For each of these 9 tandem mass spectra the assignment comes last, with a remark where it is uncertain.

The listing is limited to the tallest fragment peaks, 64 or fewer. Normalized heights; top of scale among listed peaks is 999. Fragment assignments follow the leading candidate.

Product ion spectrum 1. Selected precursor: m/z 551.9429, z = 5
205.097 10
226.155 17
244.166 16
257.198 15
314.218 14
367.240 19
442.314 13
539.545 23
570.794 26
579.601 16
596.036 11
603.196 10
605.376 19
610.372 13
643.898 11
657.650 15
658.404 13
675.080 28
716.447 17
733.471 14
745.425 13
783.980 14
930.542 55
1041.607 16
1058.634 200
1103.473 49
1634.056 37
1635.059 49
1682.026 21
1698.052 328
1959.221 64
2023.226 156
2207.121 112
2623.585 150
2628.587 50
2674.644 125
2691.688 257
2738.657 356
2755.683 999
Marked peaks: 314.218 = b3 | 367.240 = b6 2+ | 442.314 = b4 | 605.376 = b5 | 675.080 = y16 3+ | 716.447 = b6-NH3 | 733.471 = b6 | 783.980 = y12-H2O 2+ | 1041.607 = b9-NH3 | 1058.634 = b9 | 1634.056 = y13-CH4SO | 1635.059 = y13-CH4SO isotope | 1698.052 = y13 | 1959.221 = y16-CH4SO | 2023.226 = y16 | 2755.683 = p
Match: KGKKYKPLDLRPKKTRAM(+15.99)RRRL
Estimated confidence: low

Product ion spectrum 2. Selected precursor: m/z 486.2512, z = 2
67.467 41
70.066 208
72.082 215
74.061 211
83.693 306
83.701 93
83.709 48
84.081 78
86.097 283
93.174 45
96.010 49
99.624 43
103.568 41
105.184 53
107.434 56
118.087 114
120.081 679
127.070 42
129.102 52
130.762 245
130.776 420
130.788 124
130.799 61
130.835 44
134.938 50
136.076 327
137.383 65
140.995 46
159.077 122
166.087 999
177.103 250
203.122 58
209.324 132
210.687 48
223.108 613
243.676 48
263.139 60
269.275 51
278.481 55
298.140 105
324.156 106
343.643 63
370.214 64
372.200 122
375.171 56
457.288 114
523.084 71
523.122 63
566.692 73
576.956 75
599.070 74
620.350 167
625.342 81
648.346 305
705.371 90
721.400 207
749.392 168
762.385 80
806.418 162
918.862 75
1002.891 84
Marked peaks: 74.061 = imm T | 86.097 = imm L/I | 120.081 = imm F | 136.076 = imm Y | 159.077 = internal-TG | 166.087 = y1 | 223.108 = y2 | 324.156 = y3 | 372.200 = b4 | 620.350 = a6 | 648.346 = b6 | 721.400 = a7 | 749.392 = b7 | 806.418 = b8
Match: SRGALYTGF
Estimated confidence: moderate

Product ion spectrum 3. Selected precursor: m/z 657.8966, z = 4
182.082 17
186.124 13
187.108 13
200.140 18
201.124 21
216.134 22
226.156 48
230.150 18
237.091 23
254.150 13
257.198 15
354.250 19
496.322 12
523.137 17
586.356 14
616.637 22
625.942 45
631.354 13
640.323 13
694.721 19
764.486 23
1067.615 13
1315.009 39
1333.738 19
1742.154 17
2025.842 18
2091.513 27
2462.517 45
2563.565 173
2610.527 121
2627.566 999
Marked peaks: none made
Match: unknown

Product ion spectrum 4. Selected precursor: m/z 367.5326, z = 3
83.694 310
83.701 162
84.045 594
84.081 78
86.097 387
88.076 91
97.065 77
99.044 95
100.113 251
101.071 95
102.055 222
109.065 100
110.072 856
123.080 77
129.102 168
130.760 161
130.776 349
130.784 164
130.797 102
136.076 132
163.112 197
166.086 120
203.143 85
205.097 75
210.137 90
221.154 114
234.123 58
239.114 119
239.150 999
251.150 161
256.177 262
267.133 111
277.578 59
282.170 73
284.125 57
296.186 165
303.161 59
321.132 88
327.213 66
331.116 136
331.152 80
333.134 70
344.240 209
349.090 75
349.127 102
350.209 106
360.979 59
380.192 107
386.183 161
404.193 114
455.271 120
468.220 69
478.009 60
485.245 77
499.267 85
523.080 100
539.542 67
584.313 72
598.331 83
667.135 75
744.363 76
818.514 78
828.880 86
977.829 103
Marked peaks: 84.045 = imm E-H2O | 86.097 = imm L/I | 101.071 = imm Q | 102.055 = imm E | 110.072 = imm H | 166.086 = y1 | 239.150 = b2-NH3 | 256.177 = b2 | 267.133 = y2 | 327.213 = b3 | 380.192 = internal-ELH | 386.183 = y3-H2O | 404.193 = y3 | 455.271 = b4 | 485.245 = internal-RAQE | 499.267 = y4-H2O | 584.313 = b5
Match: VRAQELHTF
Estimated confidence: very high
Calculated monoisotopic mass: 1099.5774 Da
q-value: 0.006

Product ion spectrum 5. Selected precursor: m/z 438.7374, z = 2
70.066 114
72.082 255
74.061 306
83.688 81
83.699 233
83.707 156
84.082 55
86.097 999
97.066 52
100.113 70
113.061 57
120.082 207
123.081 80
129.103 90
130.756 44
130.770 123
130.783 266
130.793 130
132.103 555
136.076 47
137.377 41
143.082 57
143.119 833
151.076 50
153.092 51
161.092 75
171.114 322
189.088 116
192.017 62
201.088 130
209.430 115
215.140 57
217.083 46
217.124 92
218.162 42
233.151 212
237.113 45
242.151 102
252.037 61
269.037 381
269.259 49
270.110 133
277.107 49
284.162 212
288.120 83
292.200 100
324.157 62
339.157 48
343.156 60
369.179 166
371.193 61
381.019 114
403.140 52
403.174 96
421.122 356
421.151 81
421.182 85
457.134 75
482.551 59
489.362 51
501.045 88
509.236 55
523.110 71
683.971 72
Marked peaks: 72.082 = imm V | 74.061 = imm T | 86.097 = imm L/I | 132.103 = y1 | 143.119 = a2 | 171.114 = b2 | 215.140 = y2-H2O | 233.151 = y2 | 242.151 = b3 | 270.110 = internal-AES-H2O | 288.120 = internal-AES | 371.193 = b4
Match: GLAESVSTL
Estimated confidence: moderate

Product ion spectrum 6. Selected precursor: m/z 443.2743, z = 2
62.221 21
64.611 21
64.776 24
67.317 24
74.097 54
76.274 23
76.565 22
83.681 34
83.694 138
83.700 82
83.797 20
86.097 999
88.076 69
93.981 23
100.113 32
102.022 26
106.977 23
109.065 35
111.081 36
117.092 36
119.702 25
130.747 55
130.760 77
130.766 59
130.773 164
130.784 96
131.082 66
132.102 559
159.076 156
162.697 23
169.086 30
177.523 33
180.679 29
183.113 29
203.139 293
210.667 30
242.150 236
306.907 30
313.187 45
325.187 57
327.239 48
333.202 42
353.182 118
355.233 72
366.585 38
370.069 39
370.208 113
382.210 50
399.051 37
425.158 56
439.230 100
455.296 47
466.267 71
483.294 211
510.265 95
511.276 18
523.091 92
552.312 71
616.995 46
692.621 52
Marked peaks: 86.097 = imm L/I | 131.082 = internal-SA-CO | 132.102 = y1 | 159.076 = internal-SA | 203.139 = y2 | 242.150 = b2 | 313.187 = b3 | 353.182 = b4-NH3 | 355.233 = internal-AGLL | 370.208 = b4 | 455.296 = a5 | 466.267 = b5-NH3 | 483.294 = b5
Match: IQAGLLSAL
Estimated confidence: high
Calculated monoisotopic mass: 884.5331 Da
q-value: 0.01

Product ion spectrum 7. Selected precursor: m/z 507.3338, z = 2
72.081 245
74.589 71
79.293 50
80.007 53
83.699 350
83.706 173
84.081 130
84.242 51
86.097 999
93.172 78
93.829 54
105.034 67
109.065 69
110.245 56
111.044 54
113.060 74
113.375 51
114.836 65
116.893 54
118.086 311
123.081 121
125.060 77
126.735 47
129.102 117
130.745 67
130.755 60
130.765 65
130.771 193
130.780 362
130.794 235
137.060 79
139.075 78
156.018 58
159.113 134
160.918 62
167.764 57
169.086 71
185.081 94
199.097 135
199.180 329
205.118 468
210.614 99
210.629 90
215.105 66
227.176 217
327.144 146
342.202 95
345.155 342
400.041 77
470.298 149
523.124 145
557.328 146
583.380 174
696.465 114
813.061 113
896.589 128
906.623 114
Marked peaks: 72.081 = imm V | 84.081 = imm K-NH3 | 86.097 = imm L/I | 118.086 = y1 | 199.180 = a2 | 205.118 = y2 | 227.176 = b2 | 342.202 = internal-DIL | 470.298 = internal-LLKD | 583.380 = b5 | 696.465 = b6 | 896.589 = b8
Match: ILLKDILSV
Estimated confidence: low
Not ruled out: AVVSILLLSV, very low
Another sequence also explains some of the peaks.

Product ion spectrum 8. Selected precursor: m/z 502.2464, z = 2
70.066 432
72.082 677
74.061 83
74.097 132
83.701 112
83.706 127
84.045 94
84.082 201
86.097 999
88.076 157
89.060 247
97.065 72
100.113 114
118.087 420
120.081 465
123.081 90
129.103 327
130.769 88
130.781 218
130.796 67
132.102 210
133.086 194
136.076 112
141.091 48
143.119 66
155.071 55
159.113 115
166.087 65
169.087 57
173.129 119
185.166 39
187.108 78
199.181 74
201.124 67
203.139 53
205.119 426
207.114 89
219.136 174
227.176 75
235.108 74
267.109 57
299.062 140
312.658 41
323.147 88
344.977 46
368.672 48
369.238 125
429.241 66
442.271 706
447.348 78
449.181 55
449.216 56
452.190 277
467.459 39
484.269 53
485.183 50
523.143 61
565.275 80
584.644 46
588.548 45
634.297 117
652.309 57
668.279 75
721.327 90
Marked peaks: 72.082 = imm V | 84.045 = imm E-H2O | 86.097 = imm L/I | 118.087 = y1 | 120.081 = imm F | 187.108 = y2-H2O | 205.119 = y2 | 323.147 = b3 | 452.190 = b4 | 565.275 = b5 | 634.297 = b6-H2O | 652.309 = b6
Match: GQHEISFSV
Estimated confidence: high
Calculated monoisotopic mass: 1002.4771 Da
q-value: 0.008

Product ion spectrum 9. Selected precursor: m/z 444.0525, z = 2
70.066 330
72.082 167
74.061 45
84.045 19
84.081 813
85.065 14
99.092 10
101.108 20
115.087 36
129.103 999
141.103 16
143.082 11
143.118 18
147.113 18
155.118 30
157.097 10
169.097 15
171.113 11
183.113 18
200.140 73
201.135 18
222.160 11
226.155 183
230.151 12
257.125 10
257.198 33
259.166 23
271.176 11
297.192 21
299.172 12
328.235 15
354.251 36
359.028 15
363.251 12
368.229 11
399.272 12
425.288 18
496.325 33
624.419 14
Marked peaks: none made
Match: none found

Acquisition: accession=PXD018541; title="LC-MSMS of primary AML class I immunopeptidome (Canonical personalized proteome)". This sample is of Homo sapiens origin. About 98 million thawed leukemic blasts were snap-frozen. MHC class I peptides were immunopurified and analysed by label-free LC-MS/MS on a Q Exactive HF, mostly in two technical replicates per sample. No protease was used to prepare these peptides. Instrument of acquisition: Q Exactive HF.